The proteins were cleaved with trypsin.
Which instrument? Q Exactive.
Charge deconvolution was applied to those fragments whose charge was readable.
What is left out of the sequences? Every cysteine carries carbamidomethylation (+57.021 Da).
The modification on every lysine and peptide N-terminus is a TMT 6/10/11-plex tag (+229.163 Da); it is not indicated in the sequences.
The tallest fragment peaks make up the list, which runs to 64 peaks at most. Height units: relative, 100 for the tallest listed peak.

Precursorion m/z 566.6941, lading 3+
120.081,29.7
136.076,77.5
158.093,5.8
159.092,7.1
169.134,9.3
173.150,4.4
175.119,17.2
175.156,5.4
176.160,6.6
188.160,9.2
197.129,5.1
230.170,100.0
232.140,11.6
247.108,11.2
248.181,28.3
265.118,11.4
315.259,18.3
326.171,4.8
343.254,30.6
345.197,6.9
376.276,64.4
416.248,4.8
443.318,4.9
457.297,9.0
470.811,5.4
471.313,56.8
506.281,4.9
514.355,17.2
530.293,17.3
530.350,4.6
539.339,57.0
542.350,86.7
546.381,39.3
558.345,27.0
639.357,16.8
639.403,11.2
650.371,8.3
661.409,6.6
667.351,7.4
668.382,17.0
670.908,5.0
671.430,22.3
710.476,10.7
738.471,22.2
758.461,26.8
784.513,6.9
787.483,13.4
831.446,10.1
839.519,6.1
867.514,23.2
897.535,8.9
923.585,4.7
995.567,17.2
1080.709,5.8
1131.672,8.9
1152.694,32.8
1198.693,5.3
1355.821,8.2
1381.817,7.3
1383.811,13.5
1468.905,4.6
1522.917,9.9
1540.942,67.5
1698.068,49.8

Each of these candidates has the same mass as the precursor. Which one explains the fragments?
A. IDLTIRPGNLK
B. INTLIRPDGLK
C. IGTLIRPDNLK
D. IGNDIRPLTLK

Choice B (INTLIRPDGLK). b and y ions matched: 4 for A, 12 for B, 3 for C and 4 for D.

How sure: confident
Peak assignments:
  230.170 cleaved tag
  315.259 a1+
  343.254 b1+
  376.276 y1+
  457.297 b2+
  470.811 b6++
  530.350 a3+
  546.381 y3+
  558.345 b3+
  661.409 y4+
  671.430 b4+
  758.461 y5+
  784.513 b5+
  897.535 y6-NH3+
  923.585 b6-NH3+
  1152.694 b8+
  1355.821 y10+
  1698.068 precursor+